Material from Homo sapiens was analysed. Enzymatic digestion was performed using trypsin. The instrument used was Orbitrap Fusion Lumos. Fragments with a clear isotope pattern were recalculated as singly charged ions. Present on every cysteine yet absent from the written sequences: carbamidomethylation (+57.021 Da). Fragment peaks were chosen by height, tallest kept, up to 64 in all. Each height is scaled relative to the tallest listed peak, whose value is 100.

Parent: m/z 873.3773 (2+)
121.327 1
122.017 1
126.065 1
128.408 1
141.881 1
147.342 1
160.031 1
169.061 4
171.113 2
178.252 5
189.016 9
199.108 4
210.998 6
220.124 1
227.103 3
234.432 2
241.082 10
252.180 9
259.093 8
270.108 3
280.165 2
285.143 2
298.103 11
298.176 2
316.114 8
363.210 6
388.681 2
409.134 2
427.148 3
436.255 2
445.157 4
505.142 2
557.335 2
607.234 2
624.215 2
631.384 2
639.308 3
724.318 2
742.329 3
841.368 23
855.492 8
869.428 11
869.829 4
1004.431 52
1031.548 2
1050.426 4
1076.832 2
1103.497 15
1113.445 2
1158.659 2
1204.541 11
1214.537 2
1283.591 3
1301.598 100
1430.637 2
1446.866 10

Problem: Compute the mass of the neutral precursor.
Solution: First m/z − 1.00728, then × 2: 1744.740 Da.

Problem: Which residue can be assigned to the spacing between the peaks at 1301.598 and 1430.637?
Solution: Between the peaks lies a gap of 129.039, matching glutamate (E), for which the residue mass is 129.043.

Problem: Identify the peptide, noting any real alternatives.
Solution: EGEEPTVYSDEEEPK[Label:13C(6)15N(2)] - 98%

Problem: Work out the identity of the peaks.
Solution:
169.061: b2-H2O
171.113: internal PT-CO
199.108: internal PT
227.103: internal EP
241.082: internal EE-H2O
252.180: y2
259.093: internal EE
280.165: internal PTV-H2O
298.103: b3-H2O
298.176: internal PTV
316.114: b3
363.210: y3-H2O
427.148: b4-H2O
445.157: b4
639.308: y5
724.318: b7-H2O
742.329: b7
841.368: y7
1004.431: y8
1103.497: y9
1204.541: y10
1283.591: y11-H2O
1301.598: y11
1430.637: y12